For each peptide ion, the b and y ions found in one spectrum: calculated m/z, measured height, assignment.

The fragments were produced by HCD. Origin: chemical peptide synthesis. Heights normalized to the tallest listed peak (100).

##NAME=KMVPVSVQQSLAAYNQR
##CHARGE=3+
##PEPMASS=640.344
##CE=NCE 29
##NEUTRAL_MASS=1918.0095
Ion m/z | height | assignment
----- | ----- | -----
175.119 | 58.7 | y1
303.178 | 5.3 | y2
359.211 | 36.4 | b3
417.220 | 14.9 | y3
418.225 | 5.6 | y7++
435.249 | 3.7 | b8++
499.279 | 5.1 | b9++
542.795 | 6.0 | b10++
555.332 | 9.1 | b5
580.284 | 36.3 | y4
642.364 | 12.9 | b6
651.321 | 55.4 | y5
722.358 | 100.0 | y6
741.433 | 17.0 | b7
835.442 | 19.2 | y7
869.491 | 10.7 | b8
922.474 | 22.2 | y8
997.550 | 16.0 | b9
1050.533 | 12.1 | y9
1084.582 | 8.3 | b10
$$$$

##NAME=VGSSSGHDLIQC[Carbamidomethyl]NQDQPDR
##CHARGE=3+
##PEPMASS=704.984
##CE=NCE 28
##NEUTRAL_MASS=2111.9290
Ion m/z | height | assignment
----- | ----- | -----
157.097 | 21.6 | b2
175.119 | 25.4 | y1
244.129 | 6.9 | b3
290.146 | 4.6 | y2
364.154 | 3.3 | b8++
379.675 | 3.0 | y6++
387.199 | 100.0 | y3
418.193 | 2.2 | b5
420.696 | 13.2 | b9++
436.696 | 3.4 | y7++
477.238 | 8.6 | b10++
515.257 | 51.9 | y4
516.712 | 12.5 | y8++
541.267 | 17.5 | b11++
580.741 | 18.6 | y9++
612.274 | 10.3 | b7
621.283 | 10.2 | b12++
630.284 | 67.1 | y5
637.283 | 2.7 | y10++
678.304 | 9.1 | b13++
727.301 | 12.5 | b8
742.333 | 20.3 | b14++
758.343 | 34.8 | y6
799.847 | 8.0 | b15++
819.868 | 2.8 | y13++
840.385 | 57.4 | b9
848.379 | 5.2 | y14++
863.876 | 3.7 | b16++
872.386 | 47.1 | y7
891.895 | 6.7 | y15++
953.469 | 73.9 | b10
969.916 | 3.3 | b18++
978.927 | 23.8 | y17++
1007.438 | 43.5 | y18++
1032.416 | 56.3 | y8
1081.527 | 34.0 | b11
1160.475 | 24.6 | y9
1241.558 | 7.1 | b12
1273.559 | 4.2 | y10
1355.601 | 5.9 | b13
$$$$

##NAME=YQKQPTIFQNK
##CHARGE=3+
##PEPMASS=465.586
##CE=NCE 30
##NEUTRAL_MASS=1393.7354
Ion m/z | height | assignment
----- | ----- | -----
147.113 | 22.0 | y1
195.111 | 2.8 | y3++
261.156 | 43.2 | y2
268.645 | 6.9 | y4++
274.645 | 3.2 | b4++
292.129 | 28.9 | b2
323.171 | 5.1 | b5++
325.187 | 1.8 | y5++
373.695 | 10.8 | b6++
389.214 | 24.4 | y3
420.224 | 9.2 | b3
424.237 | 17.8 | y7++
536.283 | 100.0 | y4
548.283 | 38.8 | b4
552.314 | 19.6 | y9++
616.343 | 13.1 | y10++
649.367 | 58.6 | y5
746.383 | 6.3 | b6
750.414 | 16.7 | y6
847.467 | 48.1 | y7
975.526 | 3.3 | y8
$$$$

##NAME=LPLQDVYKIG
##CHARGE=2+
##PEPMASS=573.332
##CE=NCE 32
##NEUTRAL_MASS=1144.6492
Ion m/z | height | assignment
----- | ----- | -----
189.123 | 46.0 | y2
211.144 | 62.0 | b2
317.218 | 27.8 | y3
324.228 | 9.4 | b3
411.721 | 1.5 | y7++
452.287 | 10.8 | b4
468.263 | 4.3 | y8++
479.274 | 38.5 | b8++
480.282 | 19.5 | y4
516.790 | 100.0 | y9++
535.816 | 15.4 | b9++
567.314 | 19.4 | b5
579.350 | 8.5 | y5
666.382 | 37.3 | b6
694.377 | 27.4 | y6
822.436 | 40.4 | y7
829.445 | 42.3 | b7
935.520 | 38.5 | y8
957.540 | 47.2 | b8
1032.572 | 26.2 | y9
$$$$

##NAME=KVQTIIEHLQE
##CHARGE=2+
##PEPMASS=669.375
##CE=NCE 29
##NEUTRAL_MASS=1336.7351
Ion m/z | height | assignment
----- | ----- | -----
148.060 | 4.7 | y1
228.171 | 20.8 | b2
276.119 | 46.0 | y2
356.229 | 17.1 | b3
389.203 | 16.8 | y3
406.747 | 0.8 | b7++
457.277 | 8.4 | b4
475.277 | 100.0 | b8++
526.262 | 34.1 | y4
531.819 | 47.6 | b9++
555.793 | 2.3 | y9++
570.361 | 18.9 | b5
595.848 | 88.9 | b10++
655.305 | 23.9 | y5
683.445 | 14.2 | b6
768.389 | 27.6 | y6
812.488 | 28.5 | b7
881.473 | 12.6 | y7
949.547 | 29.6 | b8
982.520 | 24.7 | y8
1062.631 | 37.7 | b9
1110.579 | 26.0 | y9
1209.647 | 16.3 | y10
$$$$

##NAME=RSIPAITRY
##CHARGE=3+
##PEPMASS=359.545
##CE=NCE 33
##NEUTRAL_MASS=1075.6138
Ion m/z | height | assignment
----- | ----- | -----
182.081 | 7.7 | y1
244.140 | 22.0 | b2
338.182 | 5.8 | y2
357.224 | 100.0 | b3
439.230 | 47.4 | y3
454.277 | 3.2 | b4
525.314 | 33.9 | b5
552.314 | 42.2 | y4
623.351 | 42.8 | y5
720.404 | 7.6 | y6
$$$$

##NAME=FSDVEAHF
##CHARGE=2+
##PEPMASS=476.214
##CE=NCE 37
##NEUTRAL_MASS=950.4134
Ion m/z | height | assignment
----- | ----- | -----
166.086 | 5.4 | y1
235.108 | 12.2 | b2
301.650 | 0.5 | y5++
303.145 | 100.0 | y2
350.135 | 6.7 | b3
374.182 | 28.4 | y3
503.225 | 15.4 | y4
602.293 | 14.0 | y5
717.320 | 13.8 | y6
786.342 | 4.0 | b7
804.352 | 20.5 | y7
$$$$

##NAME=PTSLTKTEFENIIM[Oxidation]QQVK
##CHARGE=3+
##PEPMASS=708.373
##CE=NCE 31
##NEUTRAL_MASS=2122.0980
Ion m/z | height | assignment
----- | ----- | -----
147.113 | 19.0 | y1
199.108 | 41.6 | b2
246.181 | 11.7 | y2
286.140 | 10.6 | b3
374.240 | 7.1 | y3
381.713 | 13.4 | y6++
399.224 | 7.4 | b4
429.732 | 4.3 | b8++
438.255 | 2.9 | y7++
495.276 | 2.5 | y8++
500.271 | 8.6 | b5
502.298 | 16.8 | y4
567.787 | 17.7 | b10++
624.809 | 39.4 | b11++
628.366 | 6.4 | b6
633.332 | 6.0 | y10++
649.334 | 62.5 | y5
681.351 | 17.5 | b12++
737.893 | 3.3 | b13++
762.418 | 100.0 | y6
812.424 | 7.3 | y13++
858.457 | 8.9 | b8
862.948 | 13.9 | y14++
875.502 | 18.1 | y7
919.490 | 6.5 | y15++
939.469 | 3.4 | b16++
963.006 | 33.4 | y16++
989.545 | 24.4 | y8
1005.525 | 12.2 | b9
1013.530 | 25.6 | y17++
1118.587 | 11.0 | y9
1134.568 | 8.8 | b10
1248.611 | 19.1 | b11
1265.656 | 9.5 | y10
1361.695 | 4.6 | b12
1394.698 | 3.6 | y11
1495.746 | 7.4 | y12
$$$$

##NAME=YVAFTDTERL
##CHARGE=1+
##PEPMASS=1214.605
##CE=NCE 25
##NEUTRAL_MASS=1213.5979
Ion m/z | height | assignment
----- | ----- | -----
288.203 | 42.4 | y2
518.293 | 100.0 | y4
881.436 | 6.4 | y7
927.409 | 4.8 | b8
1083.510 | 24.9 | b9
$$$$